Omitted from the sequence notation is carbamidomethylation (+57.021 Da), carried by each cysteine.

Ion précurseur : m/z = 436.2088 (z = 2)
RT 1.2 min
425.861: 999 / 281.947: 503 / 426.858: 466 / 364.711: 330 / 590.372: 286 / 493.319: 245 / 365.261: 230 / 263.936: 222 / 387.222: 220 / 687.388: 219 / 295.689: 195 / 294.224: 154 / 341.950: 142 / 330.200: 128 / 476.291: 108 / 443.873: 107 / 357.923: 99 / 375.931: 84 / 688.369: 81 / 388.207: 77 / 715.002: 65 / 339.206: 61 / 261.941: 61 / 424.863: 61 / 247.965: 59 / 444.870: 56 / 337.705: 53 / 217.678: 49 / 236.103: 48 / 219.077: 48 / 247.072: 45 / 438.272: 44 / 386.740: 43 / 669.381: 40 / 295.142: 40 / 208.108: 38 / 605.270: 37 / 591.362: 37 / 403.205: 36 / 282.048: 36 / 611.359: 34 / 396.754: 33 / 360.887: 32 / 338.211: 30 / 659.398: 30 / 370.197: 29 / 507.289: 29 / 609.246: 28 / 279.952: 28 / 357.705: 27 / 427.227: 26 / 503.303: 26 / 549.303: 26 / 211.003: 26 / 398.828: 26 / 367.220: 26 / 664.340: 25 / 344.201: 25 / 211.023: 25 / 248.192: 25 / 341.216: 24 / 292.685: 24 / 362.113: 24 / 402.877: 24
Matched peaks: 282.048 [b(2)], 294.224 [y(2)], 295.689 [y(5)^2], 330.200 [y(6)-H3PO4^2], 365.261 [y(3)], 387.222 [prec-H3PO4^2], 476.291 [y(4)-NH3], 493.319 [y(4)], 590.372 [y(5)], 659.398 [y(6)-H3PO4]
Leading candidate: NS[+79.9663]PQALR[+6.0201] (90%)
PTMs: phosphorylation on S2 and a heavy SILAC label on R7; Molecular formula: C26[13C]6H57N12O14P; Matched intensity: 25%; Bond coverage: 4 of 6; Source protein: Serine/threonine-protein kinase TAO1 (TAOK1, Q7L7X3); Location: 964-970; Species: Homo sapiens; Order not fixed by the main ion series: N1-S2, L6-R7

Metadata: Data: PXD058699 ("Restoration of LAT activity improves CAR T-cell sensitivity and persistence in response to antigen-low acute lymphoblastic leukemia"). Source species: Homo sapiens. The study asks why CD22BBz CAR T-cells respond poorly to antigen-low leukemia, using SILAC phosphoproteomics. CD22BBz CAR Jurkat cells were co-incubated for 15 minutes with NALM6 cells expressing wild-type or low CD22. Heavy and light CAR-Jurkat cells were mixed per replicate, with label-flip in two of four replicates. Recorded for this sample: strain: Jurkat (CD22BBz CAR clone) co-incubated with NALM6; material: cells; time: 15 min co-incubation; extract: phosphopeptides (TiO2 and Fe-NTA enrichment); fraction: high pH fraction 6. enzyme=trypsin. Fragmentation: HCD; instrument: Q Exactive HF-X.